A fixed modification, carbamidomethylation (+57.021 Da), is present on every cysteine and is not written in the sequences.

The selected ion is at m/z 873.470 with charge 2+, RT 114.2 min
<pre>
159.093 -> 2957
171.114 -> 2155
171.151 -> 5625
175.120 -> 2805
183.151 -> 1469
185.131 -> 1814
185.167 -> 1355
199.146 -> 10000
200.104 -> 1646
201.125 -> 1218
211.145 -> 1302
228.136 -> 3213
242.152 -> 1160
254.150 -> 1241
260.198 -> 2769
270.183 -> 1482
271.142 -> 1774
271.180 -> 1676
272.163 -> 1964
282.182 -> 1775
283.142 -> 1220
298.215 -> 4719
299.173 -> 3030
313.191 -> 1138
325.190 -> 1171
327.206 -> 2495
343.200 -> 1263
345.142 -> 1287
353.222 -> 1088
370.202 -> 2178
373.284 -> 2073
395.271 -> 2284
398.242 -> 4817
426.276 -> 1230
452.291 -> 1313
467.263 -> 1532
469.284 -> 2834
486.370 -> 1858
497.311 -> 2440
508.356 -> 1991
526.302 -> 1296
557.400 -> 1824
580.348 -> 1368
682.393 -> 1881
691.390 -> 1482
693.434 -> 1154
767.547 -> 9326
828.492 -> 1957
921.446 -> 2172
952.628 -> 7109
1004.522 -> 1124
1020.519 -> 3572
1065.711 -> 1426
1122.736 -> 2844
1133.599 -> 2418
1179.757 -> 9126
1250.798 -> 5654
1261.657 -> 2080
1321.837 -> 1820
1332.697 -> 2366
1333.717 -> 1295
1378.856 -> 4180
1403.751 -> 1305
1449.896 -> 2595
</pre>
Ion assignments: 175.120 = y1, 254.150 = b3-H2O, 272.163 = b3, 325.190 = b4-H2O, 343.200 = b4, 467.263 = b6-H2O, 691.390 = y6, 921.446 = y8, 1020.519 = y9, 1133.599 = y10, 1261.657 = y11, 1332.697 = y12, 1403.751 = y13
Rank 1: SAIAAAQLVDDAFNLAR - confident, 98%
PTMs: none
Molecular formula: C76H124N22O25
Calculated monoisotopic mass: 1744.9108 Da
Share of listed intensity explained: 16%
Bond coverage: 9 of 16
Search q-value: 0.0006
Stretches of unproven order: S1-I3, A12-A16

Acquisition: Source organism: Bombyx mori. The protein sample was treated with trypsin for digestion. Instrument: Orbitrap Exploris 480; fragmentation: HCD.